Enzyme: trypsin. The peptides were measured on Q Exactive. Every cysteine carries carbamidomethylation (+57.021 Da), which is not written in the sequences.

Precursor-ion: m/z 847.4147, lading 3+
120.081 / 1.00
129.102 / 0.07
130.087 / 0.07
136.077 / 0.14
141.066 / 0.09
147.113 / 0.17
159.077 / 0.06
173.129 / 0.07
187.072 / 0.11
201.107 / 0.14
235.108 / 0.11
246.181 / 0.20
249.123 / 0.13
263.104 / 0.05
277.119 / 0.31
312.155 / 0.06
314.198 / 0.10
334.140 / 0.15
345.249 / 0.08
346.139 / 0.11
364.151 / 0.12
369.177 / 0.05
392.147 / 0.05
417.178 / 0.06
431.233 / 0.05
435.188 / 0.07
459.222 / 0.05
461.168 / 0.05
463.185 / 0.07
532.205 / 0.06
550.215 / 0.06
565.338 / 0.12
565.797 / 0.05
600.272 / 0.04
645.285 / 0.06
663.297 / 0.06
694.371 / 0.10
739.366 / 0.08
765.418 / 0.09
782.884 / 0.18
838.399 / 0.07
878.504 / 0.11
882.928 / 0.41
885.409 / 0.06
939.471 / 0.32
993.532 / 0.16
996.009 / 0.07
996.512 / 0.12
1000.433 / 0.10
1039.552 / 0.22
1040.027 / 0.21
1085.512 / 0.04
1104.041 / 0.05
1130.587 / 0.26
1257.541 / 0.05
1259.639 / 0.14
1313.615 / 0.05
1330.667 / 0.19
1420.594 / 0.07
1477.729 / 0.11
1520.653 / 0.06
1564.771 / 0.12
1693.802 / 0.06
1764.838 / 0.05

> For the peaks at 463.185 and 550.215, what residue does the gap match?
Gap 87.030: serine (S), residue mass 87.032.

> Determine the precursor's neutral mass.
2539.222 Da, calculated as (m/z − 1.00728) × 3.

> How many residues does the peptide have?
Residue count: 23.

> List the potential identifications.
ADFESLLAESFAEHDLAEGYVVK, 99%

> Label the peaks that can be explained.
imm. F 120.081, y1-H2O+ 129.102, y1-NH3+ 130.087, imm. Y 136.077, y1+ 147.113, a2+ 159.077, y3++ 173.129, b2+ 187.072, internal-SF 235.108, y2+ 246.181, internal-FE-CO 249.123, internal-DF 263.104, internal-FE 277.119, b3+ 334.140, y3+ 345.249, internal-FES-H2O 346.139, internal-FES 364.151, internal-DFE 392.147, y8-NH3++ 431.233, a4+ 435.188, b4+ 463.185, b5-H2O+ 532.205, b5+ 550.215, y5+ 565.338, y10++ 565.797, b6-H2O+ 645.285, b6+ 663.297, y6+ 694.371, y13++ 739.366, y7+ 765.418, y14++ 782.884, y15-H2O++ 838.399, y8+ 878.504, y16++ 882.928, y17++ 939.471, y9+ 993.532, y18++ 996.009, y18++ iso1 996.512, y20++ 1104.041, y10+ 1130.587, y11+ 1259.639, y12-NH3+ 1313.615, y12+ 1330.667, y13+ 1477.729, y14+ 1564.771, y15+ 1693.802, y16+ 1764.838

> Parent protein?
30S ribosomal protein S1 (rpsA, Q57FY6), residues 9 to 31.

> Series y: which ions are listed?
y1, y2, y3, y5, y6, y7, y8, y9, y10, y11, y12, y13, y14, y15, y16, y17, y18 and y20.

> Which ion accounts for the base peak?
The peak at m/z 120.081 is imm. F: the immonium ion of phenylalanine.